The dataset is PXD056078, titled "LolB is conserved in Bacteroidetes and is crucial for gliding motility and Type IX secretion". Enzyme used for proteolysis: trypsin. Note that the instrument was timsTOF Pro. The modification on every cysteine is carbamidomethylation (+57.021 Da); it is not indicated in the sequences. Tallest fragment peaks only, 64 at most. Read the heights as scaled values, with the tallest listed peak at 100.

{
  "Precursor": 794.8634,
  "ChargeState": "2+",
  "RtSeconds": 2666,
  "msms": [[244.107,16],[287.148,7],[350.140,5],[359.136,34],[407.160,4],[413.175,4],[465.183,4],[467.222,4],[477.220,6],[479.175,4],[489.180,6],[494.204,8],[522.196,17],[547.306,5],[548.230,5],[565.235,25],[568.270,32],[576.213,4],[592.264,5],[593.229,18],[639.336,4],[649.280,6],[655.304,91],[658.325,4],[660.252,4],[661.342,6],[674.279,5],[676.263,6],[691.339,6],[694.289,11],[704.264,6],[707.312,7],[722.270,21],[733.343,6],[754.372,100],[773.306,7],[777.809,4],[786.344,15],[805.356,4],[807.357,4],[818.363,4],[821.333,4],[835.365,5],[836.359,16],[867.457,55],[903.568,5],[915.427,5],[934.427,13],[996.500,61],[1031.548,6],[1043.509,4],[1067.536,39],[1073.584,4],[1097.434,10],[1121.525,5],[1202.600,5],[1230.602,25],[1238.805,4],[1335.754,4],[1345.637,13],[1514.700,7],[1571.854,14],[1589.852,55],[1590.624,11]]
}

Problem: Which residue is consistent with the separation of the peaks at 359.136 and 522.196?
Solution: The distance between the peaks is 163.060, which fits the residue mass of tyrosine (Y), 163.063.

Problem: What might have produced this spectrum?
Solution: GWDYAELVSTYER
Match probability: 0.99

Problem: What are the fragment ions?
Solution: 754.372 = y6, 655.304 = y5, 996.500 = y8, 867.457 = y7, 1067.536 = y9, 359.136 = b3, 568.270 = y4, 1230.602 = y10, 722.270 = b6, 593.229 = b5, 522.196 = b4, 244.107 = b2, 786.344 = precursor-17^2, 934.427 = b8, 1345.637 = y11, 494.204 = a4, 1514.700 = y12-17, 704.264 = b6-18, 835.365 = b7, 479.175 = int. DYAE, 467.222 = y3

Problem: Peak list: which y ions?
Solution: y3, y4, y5, y6, y7, y8, y9, y10 and y11.

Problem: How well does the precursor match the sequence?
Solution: From the calculated m/z, 794.8675, an error of -5.2 ppm follows.